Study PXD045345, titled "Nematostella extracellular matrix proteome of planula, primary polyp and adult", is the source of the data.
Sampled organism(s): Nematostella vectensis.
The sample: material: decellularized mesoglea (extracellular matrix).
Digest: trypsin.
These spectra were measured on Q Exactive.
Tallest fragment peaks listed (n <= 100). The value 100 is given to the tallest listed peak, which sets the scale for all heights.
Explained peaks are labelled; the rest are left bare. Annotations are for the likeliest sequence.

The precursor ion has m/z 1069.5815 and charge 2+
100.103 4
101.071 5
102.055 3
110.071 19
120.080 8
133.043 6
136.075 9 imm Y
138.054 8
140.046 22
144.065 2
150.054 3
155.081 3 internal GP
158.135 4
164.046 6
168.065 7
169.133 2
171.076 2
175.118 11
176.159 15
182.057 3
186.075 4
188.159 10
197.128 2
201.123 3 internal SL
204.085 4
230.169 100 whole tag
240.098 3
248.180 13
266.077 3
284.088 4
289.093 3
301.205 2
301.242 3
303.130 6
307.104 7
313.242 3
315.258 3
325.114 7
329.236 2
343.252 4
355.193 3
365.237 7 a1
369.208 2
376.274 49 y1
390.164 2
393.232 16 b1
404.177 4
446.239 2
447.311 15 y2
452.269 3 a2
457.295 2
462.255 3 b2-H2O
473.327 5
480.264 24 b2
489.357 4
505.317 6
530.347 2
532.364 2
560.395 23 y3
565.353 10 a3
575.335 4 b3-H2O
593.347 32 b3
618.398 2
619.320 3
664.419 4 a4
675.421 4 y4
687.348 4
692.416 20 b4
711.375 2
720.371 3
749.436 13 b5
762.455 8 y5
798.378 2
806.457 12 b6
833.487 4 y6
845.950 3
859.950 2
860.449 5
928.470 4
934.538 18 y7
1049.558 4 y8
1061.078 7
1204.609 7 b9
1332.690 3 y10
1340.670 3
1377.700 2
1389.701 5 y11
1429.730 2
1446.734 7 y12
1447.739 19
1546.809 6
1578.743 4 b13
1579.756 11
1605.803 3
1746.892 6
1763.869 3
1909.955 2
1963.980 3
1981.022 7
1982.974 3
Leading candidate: [TMT6plex]-YSLVGGPWDTASDLAK[TMT6plex]
Assignment confidence: very strong, 99%
Modified residues: a TMT 6/10/11-plex tag on the N-terminus and a TMT 6/10/11-plex tag on K16 | Calculated mass: 2137.1461 Da | Error: +1.1 ppm | Cleavages seen: 14 of 15 | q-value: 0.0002 | Source protein: non-specific serine/threonine protein kinase (NEMVEDRAFT_v1g135493, A7SWM6)